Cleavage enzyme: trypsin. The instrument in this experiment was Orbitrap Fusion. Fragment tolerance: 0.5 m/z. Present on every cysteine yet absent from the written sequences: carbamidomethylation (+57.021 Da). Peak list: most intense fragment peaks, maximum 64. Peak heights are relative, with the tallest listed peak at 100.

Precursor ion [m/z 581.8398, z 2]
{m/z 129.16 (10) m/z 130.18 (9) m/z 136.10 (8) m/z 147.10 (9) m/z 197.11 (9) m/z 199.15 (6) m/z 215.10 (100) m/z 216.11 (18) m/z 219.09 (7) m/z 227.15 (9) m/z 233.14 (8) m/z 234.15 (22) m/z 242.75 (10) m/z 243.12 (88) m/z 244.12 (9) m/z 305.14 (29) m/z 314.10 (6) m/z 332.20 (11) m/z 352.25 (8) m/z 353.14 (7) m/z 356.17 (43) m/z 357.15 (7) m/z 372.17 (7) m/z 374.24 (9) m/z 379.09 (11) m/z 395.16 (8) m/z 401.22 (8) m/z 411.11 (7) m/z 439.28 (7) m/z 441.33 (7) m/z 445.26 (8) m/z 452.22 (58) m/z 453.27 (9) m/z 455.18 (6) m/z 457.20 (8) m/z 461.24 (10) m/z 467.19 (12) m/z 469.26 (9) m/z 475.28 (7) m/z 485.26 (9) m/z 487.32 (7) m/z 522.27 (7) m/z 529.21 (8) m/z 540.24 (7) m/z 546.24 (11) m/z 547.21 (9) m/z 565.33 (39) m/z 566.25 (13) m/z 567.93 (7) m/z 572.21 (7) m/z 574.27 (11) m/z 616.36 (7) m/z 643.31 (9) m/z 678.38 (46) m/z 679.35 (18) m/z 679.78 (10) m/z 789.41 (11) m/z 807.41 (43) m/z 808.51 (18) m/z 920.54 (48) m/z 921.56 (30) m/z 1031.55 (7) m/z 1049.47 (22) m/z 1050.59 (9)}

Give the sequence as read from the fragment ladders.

The neutral mass is 1161.665 Da for the 2+ precursor at m/z 581.8398.

The y series goes from the C-terminus, and its starting value is water plus a proton (19.018):
y1 147.10: +128.08 = K/Q
y2 234.15: +87.05 = S
y3 305.14: +70.99 = A
y4 452.22: +147.08 = F
y5 565.33: +113.11 = L/I
y6 678.38: +113.05 = L/I
y7 807.41: +129.03 = E
y8 920.54: +113.13 = L/I
y9 1049.47: +128.93 = E
End of the y ladder to MH+: 113.20 = L/I

Here is the b series, read from the N-terminus and starting from a proton (1.007):
b2 243.12: +242.11 = tentatively E + L/I, or K/Q + N, order unknown
b3 356.17: +113.05 = L/I
b4 485.26: +129.09 = E

The matched sequence, LELELLFASK, has a theoretical mass of 1161.665 Da. The masses do not tell L from I or K from Q, so that choice is not read from the ladders.

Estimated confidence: 99%
Peak labels: 129.16 [y1-H2O]; 147.10 [y1]; 215.10 [a2]; 234.15 [y2]; 243.12 [b2]; 305.14 [y3]; 356.17 [b3]; 357.15 [b3 13C]; 452.22 [y4]; 453.27 [y4 13C]; 457.20 [a4]; 461.24 [y8++]; 467.19 [b4-H2O]; 485.26 [b4]; 565.33 [y5]; 566.25 [y5 13C]; 678.38 [y6]; 679.35 [y6 13C]; 789.41 [y7-H2O]; 807.41 [y7]; 808.51 [y7 13C]; 920.54 [y8]; 921.56 [y8 13C]; 1031.55 [y9-H2O]; 1049.47 [y9]; 1050.59 [y9 13C]